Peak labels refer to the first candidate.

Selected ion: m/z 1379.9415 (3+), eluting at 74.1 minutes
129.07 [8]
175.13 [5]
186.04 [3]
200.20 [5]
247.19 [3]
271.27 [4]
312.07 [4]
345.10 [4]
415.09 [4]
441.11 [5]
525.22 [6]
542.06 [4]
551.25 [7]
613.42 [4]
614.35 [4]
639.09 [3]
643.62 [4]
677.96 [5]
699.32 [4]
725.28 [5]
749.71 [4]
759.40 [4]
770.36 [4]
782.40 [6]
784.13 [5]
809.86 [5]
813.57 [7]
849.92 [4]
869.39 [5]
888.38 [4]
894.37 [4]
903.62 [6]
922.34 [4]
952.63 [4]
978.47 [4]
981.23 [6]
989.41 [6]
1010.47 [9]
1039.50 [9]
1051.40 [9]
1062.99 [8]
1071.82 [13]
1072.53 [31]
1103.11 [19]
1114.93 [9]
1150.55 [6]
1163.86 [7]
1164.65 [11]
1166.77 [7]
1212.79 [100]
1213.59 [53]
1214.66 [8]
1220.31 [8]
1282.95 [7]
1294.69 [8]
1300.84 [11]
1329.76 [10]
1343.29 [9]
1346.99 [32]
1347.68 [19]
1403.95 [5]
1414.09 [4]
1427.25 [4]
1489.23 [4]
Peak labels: 175.13 is y1; 200.20 is b2; 271.27 is b3; 441.11 is b5; 525.22 is b6-17; 613.42 is b7; 770.36 is y6-18; 1071.82 is y18(2+); 1072.53 is b11; 1212.79 is y21(2+); 1220.31 is b25(2+)
Call: AQAGLTATDENEDDLGLPPSPGDSSYYQDQVDEFHEAR 90%
Formula: C175H257N47O70; Precursor mass error: +0.8 ppm; Protein match: Something about silencing protein 10 (Utp3, Q9JI13); Position in protein: 18-55; Taxon: Mus musculus; Residues whose order the peaks leave open: A1-Q2, G4-L5, T6-A7, T8-N11, E12-L17, P18-S20, P21-S25, Y26-A37

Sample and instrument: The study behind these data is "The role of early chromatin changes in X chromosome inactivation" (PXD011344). Species: Mus musculus. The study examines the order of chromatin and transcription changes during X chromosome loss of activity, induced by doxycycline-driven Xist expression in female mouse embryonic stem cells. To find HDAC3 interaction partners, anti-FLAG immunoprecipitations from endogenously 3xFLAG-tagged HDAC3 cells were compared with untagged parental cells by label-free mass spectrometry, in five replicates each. Experimental condition: strain: TX1072 female embryonic stem cell line or derived clone; material: embryonic stem cell nuclear extract; extract: anti-FLAG immunoprecipitation, on-bead digest. Enzymatic digestion was performed using trypsin. Mass spectrometer Orbitrap Fusion, fragmentation HCD. The fragment scans are low resolution (about ±0.5 m/z).